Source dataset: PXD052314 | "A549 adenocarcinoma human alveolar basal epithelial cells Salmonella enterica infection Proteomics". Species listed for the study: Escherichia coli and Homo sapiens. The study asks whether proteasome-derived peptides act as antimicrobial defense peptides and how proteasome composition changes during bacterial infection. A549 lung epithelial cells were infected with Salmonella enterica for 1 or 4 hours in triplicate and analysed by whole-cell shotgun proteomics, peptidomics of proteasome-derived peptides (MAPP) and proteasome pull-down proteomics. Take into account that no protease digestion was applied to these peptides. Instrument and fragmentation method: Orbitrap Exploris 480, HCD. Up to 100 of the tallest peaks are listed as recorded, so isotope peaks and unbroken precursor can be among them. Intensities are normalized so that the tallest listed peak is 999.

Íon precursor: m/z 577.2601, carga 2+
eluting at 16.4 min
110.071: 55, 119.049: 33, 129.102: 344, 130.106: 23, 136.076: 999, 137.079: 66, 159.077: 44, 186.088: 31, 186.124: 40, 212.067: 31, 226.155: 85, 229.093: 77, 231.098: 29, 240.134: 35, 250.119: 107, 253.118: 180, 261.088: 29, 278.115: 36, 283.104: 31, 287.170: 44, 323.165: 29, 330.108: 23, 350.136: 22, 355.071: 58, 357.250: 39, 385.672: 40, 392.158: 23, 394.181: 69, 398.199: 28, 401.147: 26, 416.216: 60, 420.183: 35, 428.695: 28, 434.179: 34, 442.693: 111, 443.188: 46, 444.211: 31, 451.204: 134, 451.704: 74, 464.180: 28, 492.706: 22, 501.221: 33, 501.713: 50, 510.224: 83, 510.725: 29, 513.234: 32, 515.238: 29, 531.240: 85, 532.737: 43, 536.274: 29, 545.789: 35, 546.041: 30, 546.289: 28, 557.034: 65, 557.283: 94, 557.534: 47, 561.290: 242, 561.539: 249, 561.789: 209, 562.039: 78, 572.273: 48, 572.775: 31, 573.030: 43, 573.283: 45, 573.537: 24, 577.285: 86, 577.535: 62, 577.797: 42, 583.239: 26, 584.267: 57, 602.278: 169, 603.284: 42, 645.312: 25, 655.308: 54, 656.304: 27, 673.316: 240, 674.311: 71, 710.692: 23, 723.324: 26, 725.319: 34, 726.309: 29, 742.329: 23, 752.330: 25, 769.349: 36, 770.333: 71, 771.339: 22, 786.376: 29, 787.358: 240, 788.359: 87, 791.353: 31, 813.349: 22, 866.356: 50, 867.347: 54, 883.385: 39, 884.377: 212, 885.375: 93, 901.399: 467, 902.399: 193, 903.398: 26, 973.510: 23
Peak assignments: 253.118 -> y2+ | 867.347 -> y8+ | 159.077 -> b2+ | 287.170 -> b3+ | 416.216 -> b4+ | 531.240 -> b5+ | 602.278 -> b6+ | 673.316 -> b7+ | 787.358 -> b8+ | 394.181 -> b8++ | 901.399 -> b9+ | 451.204 -> b9++ | 532.737 -> b10++ | 350.136 -> y3-NH3+ | 464.180 -> y4-NH3+ | 398.199 -> b4-H2O+ | 513.234 -> b5-H2O+ | 584.267 -> b6-H2O+ | 655.308 -> b7-H2O+ | 769.349 -> b8-H2O+ | 770.333 -> b8-NH3+ | 385.672 -> b8-NH3++ | 883.385 -> b9-H2O+ | 884.377 -> b9-NH3+ | 442.693 -> b9-NH3++ | 186.088 -> internal AN | 186.124 -> internal GK | 229.093 -> internal NN | 250.119 -> internal NY-CO | 278.115 -> internal NY | 392.158 -> internal NNY | 444.211 -> internal KEDA | 136.076 -> immonium Y | 137.079 -> immonium Y M+1 | 451.704 -> b9++ M+1 | 603.284 -> b6+ M+1 | 771.339 -> b8-NH3+ M+1 | 788.359 -> b8+ M+1 | 885.375 -> b9-NH3+ M+1 | 902.399 -> b9+ M+1 | 903.398 -> b9+ M+2
Candidate: TGKEDAANNYA
Match probability: 0.99
Calculated monoisotopic mass: 1152.5047 Da; Intensity explained: 58%; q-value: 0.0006; Observed mass: 1152.506 Da; Residues whose order the peaks leave open: T1-G2